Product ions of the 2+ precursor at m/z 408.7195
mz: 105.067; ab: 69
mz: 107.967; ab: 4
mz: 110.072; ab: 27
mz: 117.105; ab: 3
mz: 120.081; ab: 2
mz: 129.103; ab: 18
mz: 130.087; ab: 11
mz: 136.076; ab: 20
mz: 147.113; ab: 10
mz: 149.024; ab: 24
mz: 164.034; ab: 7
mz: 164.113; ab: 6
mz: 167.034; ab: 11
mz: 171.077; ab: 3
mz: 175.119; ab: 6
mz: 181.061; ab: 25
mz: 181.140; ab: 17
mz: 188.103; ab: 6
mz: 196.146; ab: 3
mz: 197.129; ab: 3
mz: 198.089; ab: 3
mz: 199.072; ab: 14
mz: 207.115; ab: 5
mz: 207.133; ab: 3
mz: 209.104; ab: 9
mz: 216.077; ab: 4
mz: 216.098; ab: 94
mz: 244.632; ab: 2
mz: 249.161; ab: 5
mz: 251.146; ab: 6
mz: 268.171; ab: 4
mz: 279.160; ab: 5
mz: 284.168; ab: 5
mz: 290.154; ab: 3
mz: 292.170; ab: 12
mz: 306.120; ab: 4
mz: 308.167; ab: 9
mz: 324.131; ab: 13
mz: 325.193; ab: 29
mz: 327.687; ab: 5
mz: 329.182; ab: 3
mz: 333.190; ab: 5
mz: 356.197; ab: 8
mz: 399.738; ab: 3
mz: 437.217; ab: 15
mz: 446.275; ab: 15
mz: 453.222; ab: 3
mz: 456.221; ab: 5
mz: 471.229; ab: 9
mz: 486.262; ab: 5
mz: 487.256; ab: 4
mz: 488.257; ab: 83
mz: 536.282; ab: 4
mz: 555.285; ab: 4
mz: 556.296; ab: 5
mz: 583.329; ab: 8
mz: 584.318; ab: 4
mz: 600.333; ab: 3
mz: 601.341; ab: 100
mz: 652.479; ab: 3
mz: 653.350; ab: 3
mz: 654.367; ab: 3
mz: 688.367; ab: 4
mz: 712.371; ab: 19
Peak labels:
y5: 601.341
b2: 216.098
y4: 488.257
y3: 325.193
immonium Y: 136.076
y6-NH3: 712.371
y1: 181.140
b2-NH3: 199.072
y5-H2O^2+: 292.170
y4-NH3: 471.229
y3-NH3: 308.167
y5-H2O: 583.329
y6-H2O^2+: 356.197
a2: 188.103
y2-NH3: 251.146
y1-NH3: 164.113
y5-NH3: 584.318
y2: 268.171
b3: 329.182
b2-H2O: 198.089
y4^2+: 244.632
Candidates, best first:
- SQIYGSR[+6.0201] [0.99]
Precursor error: +1.4 ppm; Bond coverage: 5 of 6; Order not shown by the fragments: S1-Q2

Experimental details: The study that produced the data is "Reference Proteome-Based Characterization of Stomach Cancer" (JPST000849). The origin of the sample is Homo sapiens. Sample details: strain: MKN-74; material: cells; health: stomach cancer; fraction: fraction 7. Enzyme used for proteolysis: trypsin. Fragmentation by HCD; spectra measured on Q Exactive.